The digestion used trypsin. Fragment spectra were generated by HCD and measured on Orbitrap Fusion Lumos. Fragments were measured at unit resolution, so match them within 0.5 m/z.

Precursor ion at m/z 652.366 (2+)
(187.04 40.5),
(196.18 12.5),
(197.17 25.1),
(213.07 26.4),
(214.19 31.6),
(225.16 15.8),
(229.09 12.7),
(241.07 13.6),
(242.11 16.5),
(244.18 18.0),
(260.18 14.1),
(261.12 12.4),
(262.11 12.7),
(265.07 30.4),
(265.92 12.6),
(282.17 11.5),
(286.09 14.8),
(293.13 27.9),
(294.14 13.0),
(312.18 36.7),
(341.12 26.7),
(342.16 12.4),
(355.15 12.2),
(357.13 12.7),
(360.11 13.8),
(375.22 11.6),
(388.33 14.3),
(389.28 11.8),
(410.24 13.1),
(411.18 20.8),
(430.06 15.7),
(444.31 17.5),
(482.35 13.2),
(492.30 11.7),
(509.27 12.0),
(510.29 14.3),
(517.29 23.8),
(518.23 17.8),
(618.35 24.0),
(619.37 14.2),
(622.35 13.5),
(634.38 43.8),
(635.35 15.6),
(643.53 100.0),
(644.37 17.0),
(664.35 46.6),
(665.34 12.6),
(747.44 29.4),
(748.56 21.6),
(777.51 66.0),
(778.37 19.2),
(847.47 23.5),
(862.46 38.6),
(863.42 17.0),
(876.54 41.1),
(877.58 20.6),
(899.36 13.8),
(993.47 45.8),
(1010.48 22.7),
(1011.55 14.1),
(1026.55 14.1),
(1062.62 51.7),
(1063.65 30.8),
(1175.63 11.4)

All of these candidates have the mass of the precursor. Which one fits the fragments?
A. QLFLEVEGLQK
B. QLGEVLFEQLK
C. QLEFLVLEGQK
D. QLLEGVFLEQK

Best fit: B

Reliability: 0.99
Annotated peaks: 214.19 [a2], 225.16 [b2-NH3], 242.11 [b2], 260.18 [y2], 282.17 [b3-NH3], 388.33 [y3], 410.24 [b4-H2O], 411.18 [b4-NH3], 509.27 [b5-H2O], 510.29 [b5-NH3], 517.29 [y4], 622.35 [b6-H2O], 643.53 [parent-H2O(2+)], 664.35 [y5], 665.34 [y5 13C], 777.51 [y6], 778.37 [y6 13C], 876.54 [y7], 877.58 [y7 13C], 1026.55 [b9-H2O], 1062.62 [y9], 1063.65 [y9 13C], 1175.63 [y10]